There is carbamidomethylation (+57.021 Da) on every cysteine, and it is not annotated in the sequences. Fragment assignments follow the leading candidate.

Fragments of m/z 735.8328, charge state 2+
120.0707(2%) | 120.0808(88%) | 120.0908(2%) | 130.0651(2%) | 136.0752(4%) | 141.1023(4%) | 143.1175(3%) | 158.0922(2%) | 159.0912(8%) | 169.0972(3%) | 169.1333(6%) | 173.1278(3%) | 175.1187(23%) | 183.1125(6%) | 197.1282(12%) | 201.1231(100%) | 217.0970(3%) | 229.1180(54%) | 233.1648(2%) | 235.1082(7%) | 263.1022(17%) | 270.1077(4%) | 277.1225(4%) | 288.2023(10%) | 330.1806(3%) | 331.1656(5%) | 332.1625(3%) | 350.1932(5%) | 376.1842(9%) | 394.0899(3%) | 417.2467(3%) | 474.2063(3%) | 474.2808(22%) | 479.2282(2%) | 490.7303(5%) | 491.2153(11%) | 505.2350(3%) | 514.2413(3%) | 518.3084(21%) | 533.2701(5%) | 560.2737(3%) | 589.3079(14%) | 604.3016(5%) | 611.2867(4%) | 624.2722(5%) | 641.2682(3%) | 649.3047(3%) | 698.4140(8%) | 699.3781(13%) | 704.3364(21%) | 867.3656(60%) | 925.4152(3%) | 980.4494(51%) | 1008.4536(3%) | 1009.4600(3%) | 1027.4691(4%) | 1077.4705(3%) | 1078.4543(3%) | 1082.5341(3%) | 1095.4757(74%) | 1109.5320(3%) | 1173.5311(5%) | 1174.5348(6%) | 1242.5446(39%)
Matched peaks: 175.12 -> y1, 288.20 -> y2, 474.28 -> y3, 589.31 -> y4, 704.34 -> y5, 867.37 -> y6, 980.45 -> y7, 490.73 -> y7^2+, 1095.48 -> y8, 1242.54 -> y9, 229.12 -> b2, 376.18 -> b3, 491.22 -> b4, 604.30 -> b5, 158.09 -> y1-NH3, 1077.47 -> y8-H2O, 1078.45 -> y8-NH3, 201.12 -> a2, 235.11 -> internal-FD-CO, 263.10 -> internal-FD, 277.12 -> internal-IM(diox), 394.09 -> internal-M(diox)DD, 120.08 -> imm. F, 159.09 -> imm. W
Candidate sequences: {"DLFDIM(diox)DDWLR": "90%"}
Molecular formula: C65H95N15O22S
Theoretical neutral mass: 1469.6497 Da
Precursor error: +0.9 ppm
Protein: Photosystem II D2 protein (psbD, P56761)
Protein positions: 14-24
Species: Arabidopsis thaliana
Neutral mass: 1469.651 Da

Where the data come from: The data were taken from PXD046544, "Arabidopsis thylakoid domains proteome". Source species: Arabidopsis thaliana. Proteolytic enzyme: trypsin. Mass spectrometer: Q Exactive. Fragmentation method: HCD.